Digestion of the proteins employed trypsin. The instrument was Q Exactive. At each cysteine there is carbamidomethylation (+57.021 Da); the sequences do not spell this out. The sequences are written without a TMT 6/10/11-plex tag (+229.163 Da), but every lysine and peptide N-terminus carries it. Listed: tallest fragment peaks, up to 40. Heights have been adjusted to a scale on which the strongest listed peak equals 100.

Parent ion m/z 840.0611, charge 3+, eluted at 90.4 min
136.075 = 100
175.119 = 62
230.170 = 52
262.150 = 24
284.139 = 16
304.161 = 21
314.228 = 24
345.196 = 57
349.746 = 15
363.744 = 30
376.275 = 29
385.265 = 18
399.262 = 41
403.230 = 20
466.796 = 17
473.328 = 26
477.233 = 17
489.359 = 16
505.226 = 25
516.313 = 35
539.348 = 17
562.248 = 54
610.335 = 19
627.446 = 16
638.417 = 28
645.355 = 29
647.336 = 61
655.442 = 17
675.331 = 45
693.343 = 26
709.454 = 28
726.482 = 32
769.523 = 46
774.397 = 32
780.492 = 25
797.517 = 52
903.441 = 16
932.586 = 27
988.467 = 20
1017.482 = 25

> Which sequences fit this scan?
RGLVAAYSGDS(ph)DNEEELVER
Chance of being right: 0.95
Other possibilities: n/a

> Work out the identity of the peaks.
imm Y 136.075, y_1 175.119, tag ion 230.170, y_2 304.161, b_5²⁺ 363.744, b_6²⁺ 399.262, y_3 403.230, y_4 516.313, b_3-NH3 539.348, b_10²⁺ 610.335, a_4 627.446, b_4-NH3 638.417, y_5 645.355, b_4 655.442, b_5-NH3 709.454, b_5 726.482, a_6 769.523, y_6 774.397, b_6-NH3 780.492, b_6 797.517, y_7 903.441, y_8 1017.482

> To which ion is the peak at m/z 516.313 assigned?
The ion y_4 accounts for m/z 516.313: the last 4 residues (LVER), charge 1+.

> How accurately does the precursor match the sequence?
Theoretical m/z = 840.0602, thus error = +1.1 ppm.

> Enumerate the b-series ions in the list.
b4, b5, b6 and b10.